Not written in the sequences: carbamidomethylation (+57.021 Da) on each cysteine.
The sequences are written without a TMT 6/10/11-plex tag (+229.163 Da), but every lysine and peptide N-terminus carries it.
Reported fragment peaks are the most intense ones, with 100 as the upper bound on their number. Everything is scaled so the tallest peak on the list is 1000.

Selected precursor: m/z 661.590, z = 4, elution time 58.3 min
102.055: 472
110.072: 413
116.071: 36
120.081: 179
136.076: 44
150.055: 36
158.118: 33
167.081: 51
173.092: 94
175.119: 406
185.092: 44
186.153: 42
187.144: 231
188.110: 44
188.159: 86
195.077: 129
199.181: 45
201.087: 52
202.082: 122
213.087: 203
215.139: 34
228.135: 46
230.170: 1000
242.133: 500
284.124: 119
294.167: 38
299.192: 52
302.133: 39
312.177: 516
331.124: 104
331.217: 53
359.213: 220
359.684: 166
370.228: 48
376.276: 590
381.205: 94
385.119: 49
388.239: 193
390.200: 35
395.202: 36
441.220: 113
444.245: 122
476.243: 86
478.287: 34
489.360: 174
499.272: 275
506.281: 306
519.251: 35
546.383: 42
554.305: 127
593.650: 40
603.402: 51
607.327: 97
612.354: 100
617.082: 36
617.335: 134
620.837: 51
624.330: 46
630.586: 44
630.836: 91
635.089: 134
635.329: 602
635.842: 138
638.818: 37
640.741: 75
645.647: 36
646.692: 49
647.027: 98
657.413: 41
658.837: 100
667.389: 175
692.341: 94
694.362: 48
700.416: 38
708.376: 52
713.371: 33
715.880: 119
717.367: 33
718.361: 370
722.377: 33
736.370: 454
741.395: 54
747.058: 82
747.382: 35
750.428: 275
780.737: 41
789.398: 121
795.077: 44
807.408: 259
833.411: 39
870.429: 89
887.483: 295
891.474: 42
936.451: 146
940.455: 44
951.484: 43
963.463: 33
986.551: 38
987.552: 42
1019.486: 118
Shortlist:
- EFETAETLLNSEVHM[Oxidation]LLEHR - almost certain
Share of listed intensity explained: 56% | Cleavages seen: 13 of 19 | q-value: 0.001 | Species: Mus musculus | Neutral mass: 2642.331 Da | Stretches of unproven order: T7-L8, L9-V13, H14-M15
Peak annotations:
175.119	y1
312.177	y2
441.220	y3
554.305	y4
667.389	y5
951.484	y7
476.243	y7^2+
747.382	y12^2+
359.213	b1
506.281	b2
635.329	b3
736.370	b4
807.408	b5
936.451	b6
294.167	y2-H2O
750.428	y6-CH4SO
887.483	y7-CH4SO
444.245	y7-CH4SO^2+
986.551	y8-CH4SO
718.361	b4-H2O
789.398	b5-H2O
1019.486	b7-H2O
331.217	a1
478.287	a2
607.327	a3
708.376	a4
284.124	int(ETA-H2O)
302.133	int(ETA)
331.124	int(NSE)
102.055	imm(E)
110.072	imm(H)
120.081	imm(F)
230.170	tag ion
987.552	y8-CH4SO iso1

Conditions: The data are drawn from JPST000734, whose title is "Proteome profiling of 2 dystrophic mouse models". Derived from Mus musculus. Sample details: strain: C57BL/6 background; material: tibialis anterior muscle; health: mixed: healthy and Duchenne muscular dystrophy models; multiplexed genotypes: wild type, mdx, mdx52 (3 mice each); fraction: IEF fraction 55. The proteins underwent trypsin digestion. Recorded with HCD fragmentation (instrument: Q Exactive).